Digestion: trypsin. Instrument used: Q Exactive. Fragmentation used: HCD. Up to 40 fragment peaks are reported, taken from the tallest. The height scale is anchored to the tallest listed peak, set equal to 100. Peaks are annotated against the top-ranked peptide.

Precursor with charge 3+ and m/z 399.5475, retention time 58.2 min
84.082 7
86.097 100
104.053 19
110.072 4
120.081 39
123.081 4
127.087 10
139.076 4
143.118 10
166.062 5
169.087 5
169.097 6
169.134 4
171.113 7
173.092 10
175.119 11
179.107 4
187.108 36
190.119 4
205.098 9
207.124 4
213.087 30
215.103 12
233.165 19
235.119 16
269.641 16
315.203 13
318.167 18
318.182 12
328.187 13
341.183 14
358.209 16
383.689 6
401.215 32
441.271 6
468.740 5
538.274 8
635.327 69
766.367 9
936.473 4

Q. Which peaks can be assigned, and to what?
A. y1 (175.119), y3 (401.215), y4 (538.274), y4++ (269.641), y5 (635.327), y5++ (318.167), y6 (766.367), y6++ (383.689), y8 (936.473), y8++ (468.740), b3 (318.182), a2 (233.165), internal GL-CO (143.118), internal GL (171.113), internal FG (205.098), internal PH-CO (207.124), internal PH (235.119), Imm-L/I (86.097), Imm-M (104.053), Imm-H (110.072), Imm-F (120.081)

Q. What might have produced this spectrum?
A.
* IFGLMPHPER, probability 99%

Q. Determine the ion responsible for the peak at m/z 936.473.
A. The identity of the m/z 936.473 peak is y8: the last 8 residues (GLMPHPER), charge 1+.

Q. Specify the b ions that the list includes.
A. b3.

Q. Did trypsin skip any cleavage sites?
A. No.

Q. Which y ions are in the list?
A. y1, y3, y4, y5, y6 and y8.